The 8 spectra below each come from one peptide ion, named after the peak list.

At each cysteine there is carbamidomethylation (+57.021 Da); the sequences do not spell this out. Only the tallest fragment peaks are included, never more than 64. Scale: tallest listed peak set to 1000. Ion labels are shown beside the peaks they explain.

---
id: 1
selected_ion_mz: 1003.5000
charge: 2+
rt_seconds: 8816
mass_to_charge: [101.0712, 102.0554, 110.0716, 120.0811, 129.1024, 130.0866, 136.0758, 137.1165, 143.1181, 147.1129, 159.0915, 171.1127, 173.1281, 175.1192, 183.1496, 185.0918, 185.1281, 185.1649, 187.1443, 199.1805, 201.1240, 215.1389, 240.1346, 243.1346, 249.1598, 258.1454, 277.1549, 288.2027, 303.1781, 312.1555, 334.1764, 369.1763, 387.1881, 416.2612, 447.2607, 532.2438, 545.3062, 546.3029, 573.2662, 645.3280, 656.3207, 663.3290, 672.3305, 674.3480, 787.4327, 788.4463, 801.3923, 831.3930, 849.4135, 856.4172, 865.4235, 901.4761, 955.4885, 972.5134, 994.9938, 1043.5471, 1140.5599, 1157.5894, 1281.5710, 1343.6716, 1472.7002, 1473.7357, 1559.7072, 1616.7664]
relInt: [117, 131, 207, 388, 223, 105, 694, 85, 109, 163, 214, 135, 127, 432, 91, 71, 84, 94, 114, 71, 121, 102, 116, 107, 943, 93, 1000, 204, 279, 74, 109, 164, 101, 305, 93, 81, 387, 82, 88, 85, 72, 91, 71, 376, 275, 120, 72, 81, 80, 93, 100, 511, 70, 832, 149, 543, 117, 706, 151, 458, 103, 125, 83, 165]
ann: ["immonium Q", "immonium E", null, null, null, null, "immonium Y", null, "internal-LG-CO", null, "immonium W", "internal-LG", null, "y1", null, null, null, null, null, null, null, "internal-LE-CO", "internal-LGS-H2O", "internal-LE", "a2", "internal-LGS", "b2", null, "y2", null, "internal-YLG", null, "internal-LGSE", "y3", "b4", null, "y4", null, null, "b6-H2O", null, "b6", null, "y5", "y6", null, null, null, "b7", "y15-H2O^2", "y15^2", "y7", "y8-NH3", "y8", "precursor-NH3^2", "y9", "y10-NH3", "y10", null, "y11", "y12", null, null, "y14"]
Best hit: LYLGSEWNAANLEELQR
Match probability: 99%
PTMs: none
Chemical formula: C89H136N24O29
Bonds covered: 15 of 16
Organism: Homo sapiens

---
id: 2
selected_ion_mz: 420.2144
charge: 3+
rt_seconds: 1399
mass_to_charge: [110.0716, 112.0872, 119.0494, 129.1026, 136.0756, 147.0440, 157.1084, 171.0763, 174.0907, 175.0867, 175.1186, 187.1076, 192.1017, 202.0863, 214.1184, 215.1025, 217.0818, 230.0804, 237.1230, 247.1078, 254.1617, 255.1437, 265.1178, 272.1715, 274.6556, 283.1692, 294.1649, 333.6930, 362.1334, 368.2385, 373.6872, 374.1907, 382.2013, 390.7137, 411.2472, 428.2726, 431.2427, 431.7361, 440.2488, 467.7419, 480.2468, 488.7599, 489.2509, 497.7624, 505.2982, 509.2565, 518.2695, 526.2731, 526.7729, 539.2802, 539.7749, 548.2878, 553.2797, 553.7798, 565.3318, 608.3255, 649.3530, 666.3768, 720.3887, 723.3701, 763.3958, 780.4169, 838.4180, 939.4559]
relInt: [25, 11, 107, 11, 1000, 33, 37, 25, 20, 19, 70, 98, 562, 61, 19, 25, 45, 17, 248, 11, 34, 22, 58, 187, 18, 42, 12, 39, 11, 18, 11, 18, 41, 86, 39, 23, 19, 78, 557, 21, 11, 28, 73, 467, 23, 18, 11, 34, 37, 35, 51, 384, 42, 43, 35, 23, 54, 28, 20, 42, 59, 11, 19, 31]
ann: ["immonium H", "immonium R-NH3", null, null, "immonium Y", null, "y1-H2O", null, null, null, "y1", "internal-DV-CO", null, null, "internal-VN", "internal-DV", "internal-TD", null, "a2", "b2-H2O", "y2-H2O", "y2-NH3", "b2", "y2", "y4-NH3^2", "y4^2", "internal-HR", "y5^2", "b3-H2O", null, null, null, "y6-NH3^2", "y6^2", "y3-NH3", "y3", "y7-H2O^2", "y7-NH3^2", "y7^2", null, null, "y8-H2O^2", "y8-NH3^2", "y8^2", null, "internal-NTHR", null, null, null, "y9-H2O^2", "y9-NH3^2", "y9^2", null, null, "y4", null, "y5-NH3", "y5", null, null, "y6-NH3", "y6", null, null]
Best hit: YTDVNTHRPR
Match probability: 99%
PTMs: none
Chemical formula: C53H83N19O17
Bonds covered: 9 of 9

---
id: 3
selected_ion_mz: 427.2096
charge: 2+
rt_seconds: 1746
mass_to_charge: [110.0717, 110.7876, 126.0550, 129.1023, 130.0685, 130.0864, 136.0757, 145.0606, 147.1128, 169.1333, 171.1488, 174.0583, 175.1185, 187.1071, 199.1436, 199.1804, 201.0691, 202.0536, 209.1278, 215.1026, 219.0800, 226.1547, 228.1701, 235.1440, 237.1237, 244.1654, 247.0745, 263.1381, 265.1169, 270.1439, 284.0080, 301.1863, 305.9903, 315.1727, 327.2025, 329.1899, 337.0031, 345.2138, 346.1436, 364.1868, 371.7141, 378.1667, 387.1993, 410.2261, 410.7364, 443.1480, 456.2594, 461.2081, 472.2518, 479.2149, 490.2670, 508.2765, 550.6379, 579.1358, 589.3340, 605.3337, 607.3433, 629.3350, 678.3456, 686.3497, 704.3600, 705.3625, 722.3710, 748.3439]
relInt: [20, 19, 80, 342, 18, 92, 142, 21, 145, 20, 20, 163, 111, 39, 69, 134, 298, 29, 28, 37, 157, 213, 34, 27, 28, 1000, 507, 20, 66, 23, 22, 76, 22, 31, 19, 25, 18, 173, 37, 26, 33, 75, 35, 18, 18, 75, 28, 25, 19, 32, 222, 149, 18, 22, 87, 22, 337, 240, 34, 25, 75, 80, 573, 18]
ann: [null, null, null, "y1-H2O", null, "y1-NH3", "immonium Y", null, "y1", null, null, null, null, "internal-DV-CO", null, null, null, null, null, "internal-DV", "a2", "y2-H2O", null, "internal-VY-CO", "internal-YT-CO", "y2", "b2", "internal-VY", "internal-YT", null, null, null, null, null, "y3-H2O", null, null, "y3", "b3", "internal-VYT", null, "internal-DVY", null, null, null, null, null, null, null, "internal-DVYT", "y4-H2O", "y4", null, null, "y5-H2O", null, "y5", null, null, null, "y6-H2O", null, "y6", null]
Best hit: MDVYTPK
Match probability: 99%
PTMs: none
Chemical formula: C38H60N8O12S
Bonds covered: 6 of 6
Organism: Homo sapiens

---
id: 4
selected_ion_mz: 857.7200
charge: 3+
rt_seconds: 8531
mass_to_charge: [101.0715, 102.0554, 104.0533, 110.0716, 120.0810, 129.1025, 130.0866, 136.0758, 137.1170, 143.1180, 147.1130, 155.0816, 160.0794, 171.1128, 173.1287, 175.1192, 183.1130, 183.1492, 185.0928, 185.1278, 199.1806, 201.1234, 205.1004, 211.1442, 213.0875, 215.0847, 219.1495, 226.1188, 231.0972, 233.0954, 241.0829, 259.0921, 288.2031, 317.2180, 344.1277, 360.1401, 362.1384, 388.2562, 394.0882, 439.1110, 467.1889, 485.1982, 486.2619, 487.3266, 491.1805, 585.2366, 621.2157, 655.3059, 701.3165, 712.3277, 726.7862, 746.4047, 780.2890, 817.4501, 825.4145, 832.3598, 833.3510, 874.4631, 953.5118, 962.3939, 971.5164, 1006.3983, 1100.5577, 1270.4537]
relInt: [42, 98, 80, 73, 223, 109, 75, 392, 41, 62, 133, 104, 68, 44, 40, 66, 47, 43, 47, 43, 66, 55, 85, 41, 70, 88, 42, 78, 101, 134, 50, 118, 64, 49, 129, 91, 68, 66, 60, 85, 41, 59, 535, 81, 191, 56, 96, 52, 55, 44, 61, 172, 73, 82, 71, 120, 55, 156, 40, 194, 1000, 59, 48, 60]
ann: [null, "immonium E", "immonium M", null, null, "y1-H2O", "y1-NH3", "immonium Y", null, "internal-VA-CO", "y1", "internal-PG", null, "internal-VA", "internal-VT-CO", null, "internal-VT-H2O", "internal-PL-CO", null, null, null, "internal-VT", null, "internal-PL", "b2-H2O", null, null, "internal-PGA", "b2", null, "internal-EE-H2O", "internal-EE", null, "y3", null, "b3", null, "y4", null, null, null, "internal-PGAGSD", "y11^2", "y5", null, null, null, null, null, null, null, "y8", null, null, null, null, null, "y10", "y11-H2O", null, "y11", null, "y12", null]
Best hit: TEEPLM[Oxidation]CAYCVTEPGAGSDVAGIK
Match probability: 90%
PTMs: oxidation on M6
Chemical formula: C107H171N27O40S3
Bonds covered: 10 of 23
Organism: Homo sapiens

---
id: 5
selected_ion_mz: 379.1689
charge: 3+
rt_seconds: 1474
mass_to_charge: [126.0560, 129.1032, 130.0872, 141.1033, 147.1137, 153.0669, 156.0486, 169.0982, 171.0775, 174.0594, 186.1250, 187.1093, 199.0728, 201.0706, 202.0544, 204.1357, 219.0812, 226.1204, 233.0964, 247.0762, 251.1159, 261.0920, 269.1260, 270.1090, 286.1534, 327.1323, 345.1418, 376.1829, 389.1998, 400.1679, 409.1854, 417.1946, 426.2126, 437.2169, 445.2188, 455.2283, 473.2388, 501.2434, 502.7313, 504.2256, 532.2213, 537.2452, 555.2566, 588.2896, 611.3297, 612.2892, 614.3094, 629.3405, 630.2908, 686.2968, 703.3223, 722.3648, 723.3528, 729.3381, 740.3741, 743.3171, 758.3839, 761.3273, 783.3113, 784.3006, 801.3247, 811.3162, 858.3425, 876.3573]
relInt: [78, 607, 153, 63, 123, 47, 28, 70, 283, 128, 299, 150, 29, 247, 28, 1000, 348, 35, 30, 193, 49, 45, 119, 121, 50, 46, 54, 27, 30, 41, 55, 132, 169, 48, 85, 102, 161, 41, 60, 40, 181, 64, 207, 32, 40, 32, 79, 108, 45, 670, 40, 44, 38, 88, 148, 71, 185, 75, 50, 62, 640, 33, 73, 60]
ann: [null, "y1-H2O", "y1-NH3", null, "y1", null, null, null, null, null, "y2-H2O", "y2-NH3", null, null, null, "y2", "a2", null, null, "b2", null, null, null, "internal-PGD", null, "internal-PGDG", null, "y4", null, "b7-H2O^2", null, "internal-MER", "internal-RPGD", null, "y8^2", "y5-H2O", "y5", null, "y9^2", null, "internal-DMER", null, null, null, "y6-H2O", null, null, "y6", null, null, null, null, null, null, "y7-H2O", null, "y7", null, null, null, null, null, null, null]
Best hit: MDMERPGDGK
Match probability: 99%
PTMs: none
Chemical formula: C44H74N14O17S2
Bonds covered: 8 of 9
Organism: Homo sapiens

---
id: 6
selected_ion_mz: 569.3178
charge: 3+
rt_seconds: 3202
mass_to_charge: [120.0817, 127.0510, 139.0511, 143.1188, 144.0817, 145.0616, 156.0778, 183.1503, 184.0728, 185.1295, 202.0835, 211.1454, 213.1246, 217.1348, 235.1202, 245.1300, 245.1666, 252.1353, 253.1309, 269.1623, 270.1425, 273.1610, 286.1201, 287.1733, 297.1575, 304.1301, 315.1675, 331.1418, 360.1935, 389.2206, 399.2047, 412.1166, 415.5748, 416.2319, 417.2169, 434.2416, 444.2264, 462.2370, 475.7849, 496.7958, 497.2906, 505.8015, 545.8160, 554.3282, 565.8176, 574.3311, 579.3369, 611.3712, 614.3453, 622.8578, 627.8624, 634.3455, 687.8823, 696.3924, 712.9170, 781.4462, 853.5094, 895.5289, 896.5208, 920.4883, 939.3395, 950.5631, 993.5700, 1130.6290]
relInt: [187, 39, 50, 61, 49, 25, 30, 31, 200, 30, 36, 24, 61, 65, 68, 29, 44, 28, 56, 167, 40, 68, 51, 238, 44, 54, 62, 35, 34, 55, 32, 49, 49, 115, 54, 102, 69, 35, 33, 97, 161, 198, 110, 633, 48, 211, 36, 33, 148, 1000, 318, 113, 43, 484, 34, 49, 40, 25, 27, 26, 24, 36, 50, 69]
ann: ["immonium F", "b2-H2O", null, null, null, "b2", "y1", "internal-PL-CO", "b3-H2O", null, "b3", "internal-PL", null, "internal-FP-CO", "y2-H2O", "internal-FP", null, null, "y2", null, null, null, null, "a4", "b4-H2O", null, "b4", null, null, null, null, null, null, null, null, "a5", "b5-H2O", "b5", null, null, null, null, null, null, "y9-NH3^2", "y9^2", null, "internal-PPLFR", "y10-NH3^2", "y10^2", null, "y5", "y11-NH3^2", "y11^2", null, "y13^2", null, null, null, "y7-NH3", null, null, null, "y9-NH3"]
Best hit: GSGLFPPLFRPQRPH
Match probability: 99%
PTMs: none
Chemical formula: C80H120N24O18
Bonds covered: 8 of 14
Organism: Homo sapiens

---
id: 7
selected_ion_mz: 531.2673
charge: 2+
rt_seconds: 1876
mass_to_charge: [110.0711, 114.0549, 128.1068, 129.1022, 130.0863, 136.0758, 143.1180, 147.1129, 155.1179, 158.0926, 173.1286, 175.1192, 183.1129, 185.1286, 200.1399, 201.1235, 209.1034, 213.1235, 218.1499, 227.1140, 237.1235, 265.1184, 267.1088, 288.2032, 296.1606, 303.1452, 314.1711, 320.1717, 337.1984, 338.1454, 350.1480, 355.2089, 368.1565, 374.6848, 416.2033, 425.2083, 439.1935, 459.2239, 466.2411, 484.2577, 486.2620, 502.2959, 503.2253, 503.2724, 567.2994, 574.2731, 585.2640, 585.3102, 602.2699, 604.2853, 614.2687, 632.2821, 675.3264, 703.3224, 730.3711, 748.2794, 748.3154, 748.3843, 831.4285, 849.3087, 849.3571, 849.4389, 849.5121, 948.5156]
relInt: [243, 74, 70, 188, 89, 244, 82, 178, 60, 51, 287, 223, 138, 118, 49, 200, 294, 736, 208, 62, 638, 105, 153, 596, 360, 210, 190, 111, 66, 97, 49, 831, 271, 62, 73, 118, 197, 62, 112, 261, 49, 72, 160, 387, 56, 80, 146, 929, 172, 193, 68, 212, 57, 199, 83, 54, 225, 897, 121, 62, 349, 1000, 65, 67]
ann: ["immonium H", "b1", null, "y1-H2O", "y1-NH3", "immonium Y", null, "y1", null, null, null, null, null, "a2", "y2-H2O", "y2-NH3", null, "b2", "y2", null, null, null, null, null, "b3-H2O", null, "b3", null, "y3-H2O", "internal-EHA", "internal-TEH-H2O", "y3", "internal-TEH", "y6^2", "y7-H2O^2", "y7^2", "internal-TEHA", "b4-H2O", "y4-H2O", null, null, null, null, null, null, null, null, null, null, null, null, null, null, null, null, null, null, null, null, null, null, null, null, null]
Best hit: [Acetyl]-AVTYTEHAK
Match probability: 99%
PTMs: acetylation on the N-terminus
Chemical formula: C47H72N12O16
Bonds covered: 6 of 8
Organism: Homo sapiens

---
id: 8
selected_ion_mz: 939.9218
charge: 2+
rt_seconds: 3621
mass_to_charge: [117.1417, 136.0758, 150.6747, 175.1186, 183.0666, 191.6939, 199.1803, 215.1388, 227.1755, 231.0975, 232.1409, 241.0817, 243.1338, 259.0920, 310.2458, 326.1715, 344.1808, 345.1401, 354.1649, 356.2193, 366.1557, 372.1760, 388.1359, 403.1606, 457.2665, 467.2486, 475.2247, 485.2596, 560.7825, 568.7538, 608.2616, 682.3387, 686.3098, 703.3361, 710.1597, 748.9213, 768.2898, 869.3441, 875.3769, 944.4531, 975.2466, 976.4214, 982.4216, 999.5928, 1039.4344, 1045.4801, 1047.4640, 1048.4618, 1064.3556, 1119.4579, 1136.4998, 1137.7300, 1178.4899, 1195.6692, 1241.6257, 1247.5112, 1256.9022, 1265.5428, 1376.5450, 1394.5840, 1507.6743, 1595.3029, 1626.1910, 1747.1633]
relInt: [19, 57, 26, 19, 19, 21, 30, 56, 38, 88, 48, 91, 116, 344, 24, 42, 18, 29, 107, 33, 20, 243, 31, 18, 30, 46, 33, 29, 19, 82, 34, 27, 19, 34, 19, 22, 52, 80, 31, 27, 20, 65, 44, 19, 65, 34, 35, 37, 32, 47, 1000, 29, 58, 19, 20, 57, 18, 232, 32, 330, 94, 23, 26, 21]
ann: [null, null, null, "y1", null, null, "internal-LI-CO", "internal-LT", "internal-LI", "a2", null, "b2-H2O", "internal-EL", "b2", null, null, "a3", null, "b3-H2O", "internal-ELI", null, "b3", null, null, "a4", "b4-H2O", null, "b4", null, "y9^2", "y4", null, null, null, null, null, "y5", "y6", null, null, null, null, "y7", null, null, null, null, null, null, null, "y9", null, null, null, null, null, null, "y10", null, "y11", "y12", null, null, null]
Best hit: EELIEEPGLTCCICR
Match probability: 99%
PTMs: only the fixed ones
Chemical formula: C76H127N21O28S3
Bonds covered: 10 of 14
Organism: Homo sapiens

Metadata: Sampled organism(s): Homo sapiens. The experiment used HCD for fragmentation.